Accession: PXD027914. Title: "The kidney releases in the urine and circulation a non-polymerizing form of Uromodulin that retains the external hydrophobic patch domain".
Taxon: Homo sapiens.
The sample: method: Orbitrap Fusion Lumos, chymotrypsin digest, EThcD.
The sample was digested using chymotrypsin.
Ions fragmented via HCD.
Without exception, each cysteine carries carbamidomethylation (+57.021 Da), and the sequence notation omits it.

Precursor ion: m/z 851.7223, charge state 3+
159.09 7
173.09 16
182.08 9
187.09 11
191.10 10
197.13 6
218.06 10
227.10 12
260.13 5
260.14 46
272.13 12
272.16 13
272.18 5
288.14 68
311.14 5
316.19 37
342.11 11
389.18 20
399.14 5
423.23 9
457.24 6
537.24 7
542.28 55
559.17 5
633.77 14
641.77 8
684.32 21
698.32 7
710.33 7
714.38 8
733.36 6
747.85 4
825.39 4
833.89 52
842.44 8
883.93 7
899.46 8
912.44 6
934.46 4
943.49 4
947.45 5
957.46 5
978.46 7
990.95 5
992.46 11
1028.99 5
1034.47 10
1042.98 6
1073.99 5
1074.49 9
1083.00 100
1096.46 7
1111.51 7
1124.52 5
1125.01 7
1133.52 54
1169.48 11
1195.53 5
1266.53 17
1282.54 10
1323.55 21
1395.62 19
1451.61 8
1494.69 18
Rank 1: TWTPSSGKSAVQGPPERDLCGCY - 0.99
Modifications: only the fixed ones | Monoisotopic mass: 2552.1424 Da | Error: +1.0 ppm | Intensity explained: 52% | Bonds covered: 12 of 22
Peak annotations: 159.09 = Imm-W | 182.08 = y1+ | 218.06 = internal-CG | 227.10 = internal-PE | 260.14 = a2+ | 272.13 = internal-PSS | 288.14 = b2+ | 342.11 = y2+ | 389.18 = b3+ | 399.14 = y3+ | 457.24 = internal-PSSGK | 559.17 = y4+ | 633.77 = y10++ | 990.95 = y18++ | 1034.47 = y19++ | 1073.99 = y20-H2O++ | 1074.49 = y20-NH3++ | 1083.00 = y20++ | 1124.52 = y21-H2O++ | 1125.01 = y21-NH3++ | 1133.52 = y21++ | 1169.48 = y9+ | 1266.53 = y10+ | 1323.55 = y11+ | 1451.61 = y12+